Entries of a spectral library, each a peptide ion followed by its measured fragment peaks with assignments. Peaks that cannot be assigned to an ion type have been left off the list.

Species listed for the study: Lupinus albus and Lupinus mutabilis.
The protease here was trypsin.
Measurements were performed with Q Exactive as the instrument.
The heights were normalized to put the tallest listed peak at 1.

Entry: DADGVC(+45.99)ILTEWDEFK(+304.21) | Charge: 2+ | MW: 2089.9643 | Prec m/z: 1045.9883
idx,mass/charge,RA,assignment
1,187.074,0.44,b2
2,341.108,0.16,b4-H2O
3,359.121,0.31,b4
4,451.316,1.00,y1
5,458.191,0.18,b5
6,598.387,0.45,y2
7,720.274,0.19,b7
8,727.427,0.33,y3
9,842.449,0.29,y4
10,1028.518,0.66,y5
11,1258.610,0.62,y7
12,1371.693,0.61,y8
$$$$
ID confidence: secure

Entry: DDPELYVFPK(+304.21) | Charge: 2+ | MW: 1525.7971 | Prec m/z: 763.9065
idx,mass/charge,RA,assignment
1,136.078,0.39,imm Y
2,305.212,0.20,whole tag
3,340.188,0.29,int. PEL
4,451.317,0.67,y1
5,457.158,0.31,b4
6,503.253,0.10,int. PELY
7,548.367,1.00,y2
8,570.243,0.20,b5
9,695.439,0.36,y3
10,733.311,0.18,b6
11,794.506,0.20,y4
12,957.570,0.19,y5
$$$$
ID confidence: secure

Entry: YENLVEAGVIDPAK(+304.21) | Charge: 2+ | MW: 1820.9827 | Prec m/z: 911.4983
idx,mass/charge,RA,assignment
1,136.078,0.67,imm Y
2,216.096,0.04,int. EN-CO
3,228.136,0.14,int. NL
4,244.094,0.07,int. EN
5,265.120,0.08,a2
6,293.116,0.24,b2
7,305.212,0.21,whole tag
8,357.180,0.09,int. ENL
9,407.159,0.43,b3
10,451.318,0.57,y1
11,492.248,0.11,a4
12,520.241,0.18,b4
13,619.405,1.00,y3
14,734.431,0.20,y4
15,847.517,0.17,y5
16,1003.609,0.20,y7
17,1074.638,0.14,y8
18,1203.694,0.19,y9
19,1302.739,0.08,y10
$$$$
ID confidence: secure

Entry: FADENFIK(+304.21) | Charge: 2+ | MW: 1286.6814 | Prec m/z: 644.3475
idx,mass/charge,RA,assignment
1,191.121,0.29,a2
2,305.211,0.14,whole tag
3,334.142,0.23,b3
4,373.153,0.04,int. ENF-H2O
5,391.162,0.03,int. ENF
6,445.175,0.02,b4-H2O
7,451.316,1.00,y1
8,506.190,0.06,int. DENF
9,564.399,0.65,y2
10,577.226,0.06,b5
11,711.468,0.24,y3
12,724.296,0.04,b6
13,808.489,0.03,y4-NH3
14,825.512,0.17,y4
15,954.556,0.06,y5
16,1069.578,0.09,y6
$$$$
ID confidence: secure